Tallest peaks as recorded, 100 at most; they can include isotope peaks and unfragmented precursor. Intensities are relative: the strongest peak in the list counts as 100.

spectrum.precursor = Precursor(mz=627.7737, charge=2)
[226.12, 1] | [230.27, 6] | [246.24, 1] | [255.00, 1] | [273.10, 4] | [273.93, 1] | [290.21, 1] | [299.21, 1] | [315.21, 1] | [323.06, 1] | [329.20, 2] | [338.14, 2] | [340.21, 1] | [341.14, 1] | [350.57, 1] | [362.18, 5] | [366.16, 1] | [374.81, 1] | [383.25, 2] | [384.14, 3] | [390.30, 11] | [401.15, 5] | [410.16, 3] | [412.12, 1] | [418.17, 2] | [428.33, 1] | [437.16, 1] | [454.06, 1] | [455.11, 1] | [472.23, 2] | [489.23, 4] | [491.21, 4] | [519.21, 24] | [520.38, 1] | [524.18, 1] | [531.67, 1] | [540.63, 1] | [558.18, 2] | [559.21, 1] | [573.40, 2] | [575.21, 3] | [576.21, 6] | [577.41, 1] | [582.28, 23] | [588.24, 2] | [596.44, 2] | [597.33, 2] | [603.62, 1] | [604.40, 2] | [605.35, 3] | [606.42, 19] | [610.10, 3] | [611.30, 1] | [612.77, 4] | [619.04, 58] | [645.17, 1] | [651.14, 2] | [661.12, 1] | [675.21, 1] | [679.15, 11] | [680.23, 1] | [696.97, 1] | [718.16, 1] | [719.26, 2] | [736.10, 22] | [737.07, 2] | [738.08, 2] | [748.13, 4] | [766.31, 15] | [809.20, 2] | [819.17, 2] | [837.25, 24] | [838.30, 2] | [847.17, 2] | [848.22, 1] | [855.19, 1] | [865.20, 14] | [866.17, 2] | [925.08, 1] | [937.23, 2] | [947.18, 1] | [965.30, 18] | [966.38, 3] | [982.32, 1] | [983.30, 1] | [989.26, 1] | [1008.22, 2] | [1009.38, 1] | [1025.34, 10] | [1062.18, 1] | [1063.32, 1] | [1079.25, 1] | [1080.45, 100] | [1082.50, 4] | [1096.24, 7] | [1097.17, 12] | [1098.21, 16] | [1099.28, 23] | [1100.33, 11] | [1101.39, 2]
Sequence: (tmt)-C(cam)EC(cam)SAQDR
How sure: 0.99
Theoretical neutral mass: 1253.5332 Da
Mass error: -0.3 ppm
Share of listed intensity explained: 62%
Bonds covered: 7 of 7
Source protein: Leucine-rich repeat and immunoglobulin-like domain-containing nogo receptor-interacting protein 1 (Lingo1, Q9D1T0)
Position in protein: 40-47
Species: Mus musculus
Order taken from the database: none
Ions assigned: [(489.23, "y4"), (576.21, "y5"), (736.10, "y6"), (865.20, "y7"), (390.30, "b1"), (519.21, "b2"), (679.15, "b3"), (766.31, "b4"), (837.25, "b5"), (965.30, "b6"), (1080.45, "b7"), (273.10, "y2-NH3"), (401.15, "y3-NH3"), (719.26, "y6-NH3"), (748.13, "b4-H2O"), (819.17, "b5-H2O"), (362.18, "a1"), (491.21, "a2"), (809.20, "a5"), (619.04, "precursor-H2O²⁺"), (520.38, "b2 13C"), (577.41, "y5 13C"), (680.23, "b3 13C"), (737.07, "y6 13C"), (838.30, "b5 13C"), (866.17, "y7 13C"), (966.38, "b6 13C")]

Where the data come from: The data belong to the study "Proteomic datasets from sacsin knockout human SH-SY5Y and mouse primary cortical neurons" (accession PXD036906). Sample species: Mus musculus. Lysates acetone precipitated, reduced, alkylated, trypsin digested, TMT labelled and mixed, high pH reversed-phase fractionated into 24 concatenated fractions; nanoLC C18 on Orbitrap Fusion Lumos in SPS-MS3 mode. Proteins were subjected to digestion with trypsin. How were the ions fragmented? By CID. Expect fragment mass errors of up to 0.5 m/z.